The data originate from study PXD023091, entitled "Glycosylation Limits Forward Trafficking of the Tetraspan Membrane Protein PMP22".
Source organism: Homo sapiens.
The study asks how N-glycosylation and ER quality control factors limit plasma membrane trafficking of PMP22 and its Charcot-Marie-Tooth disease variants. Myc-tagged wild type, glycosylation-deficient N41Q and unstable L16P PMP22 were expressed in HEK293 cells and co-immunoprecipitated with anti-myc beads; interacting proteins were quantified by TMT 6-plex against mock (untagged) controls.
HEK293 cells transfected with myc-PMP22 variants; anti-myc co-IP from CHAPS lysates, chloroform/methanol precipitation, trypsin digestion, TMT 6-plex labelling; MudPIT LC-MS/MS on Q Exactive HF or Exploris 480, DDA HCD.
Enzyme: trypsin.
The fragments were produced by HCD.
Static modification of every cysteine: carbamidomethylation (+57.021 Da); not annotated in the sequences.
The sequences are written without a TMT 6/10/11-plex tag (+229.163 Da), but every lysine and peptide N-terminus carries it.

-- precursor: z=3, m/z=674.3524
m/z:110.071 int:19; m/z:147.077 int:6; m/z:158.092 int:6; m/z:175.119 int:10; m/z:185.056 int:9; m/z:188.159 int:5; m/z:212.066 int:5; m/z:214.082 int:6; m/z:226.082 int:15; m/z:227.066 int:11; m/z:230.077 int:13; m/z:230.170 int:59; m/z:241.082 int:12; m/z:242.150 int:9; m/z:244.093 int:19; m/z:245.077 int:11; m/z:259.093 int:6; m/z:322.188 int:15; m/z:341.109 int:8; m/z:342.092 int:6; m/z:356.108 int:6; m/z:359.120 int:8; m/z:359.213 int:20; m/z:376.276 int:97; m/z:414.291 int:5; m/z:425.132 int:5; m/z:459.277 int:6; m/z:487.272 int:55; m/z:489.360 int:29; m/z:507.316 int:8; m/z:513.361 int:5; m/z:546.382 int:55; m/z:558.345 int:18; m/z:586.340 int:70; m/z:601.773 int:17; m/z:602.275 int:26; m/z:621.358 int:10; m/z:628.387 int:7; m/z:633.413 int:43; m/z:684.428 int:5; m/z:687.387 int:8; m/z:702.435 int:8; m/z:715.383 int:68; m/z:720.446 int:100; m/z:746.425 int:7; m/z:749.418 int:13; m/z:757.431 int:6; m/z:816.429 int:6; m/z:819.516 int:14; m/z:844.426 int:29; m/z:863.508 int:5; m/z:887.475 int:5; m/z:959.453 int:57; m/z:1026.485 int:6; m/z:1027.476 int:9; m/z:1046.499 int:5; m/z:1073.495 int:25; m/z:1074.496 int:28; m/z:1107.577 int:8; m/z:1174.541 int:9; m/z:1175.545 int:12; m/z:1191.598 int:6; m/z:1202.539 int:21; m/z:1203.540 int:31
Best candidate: EQVEEDNEVSSGLK - 0.99
Calculated mass: 2020.0366 Da
Matched intensity: 79%
Backbone bonds with an ion: 13 of 13
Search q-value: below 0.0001
Protein: Golgin subfamily B member 1 (GOLGB1, Q14789)
Residues: 947-960
Organism: Homo sapiens
Order taken from the database: none
Ion assignments: 376.276 -> y1 | 489.360 -> y2 | 546.382 -> y3 | 633.413 -> y4 | 720.446 -> y5 | 819.516 -> y6 | 359.213 -> b1 | 487.272 -> b2 | 586.340 -> b3 | 715.383 -> b4 | 844.426 -> b5 | 959.453 -> b6 | 1073.495 -> b7 | 1202.539 -> b8 | 702.435 -> y5-H2O | 459.277 -> a2 | 558.345 -> a3 | 687.387 -> a4 | 816.429 -> a5 | 1174.541 -> a8 | 226.082 -> int(NE-H2O) | 227.066 -> int(ED-H2O) | 230.077 -> int(DN) | 241.082 -> int(EE-H2O) | 244.093 -> int(NE) | 245.077 -> int(ED) | 259.093 -> int(EE) | 341.109 -> int(EDN-H2O) | 359.120 -> int(EDN) | 230.170 -> whole tag | 1074.496 -> b7 iso1 | 1175.545 -> a8 iso1 | 1203.540 -> b8 iso1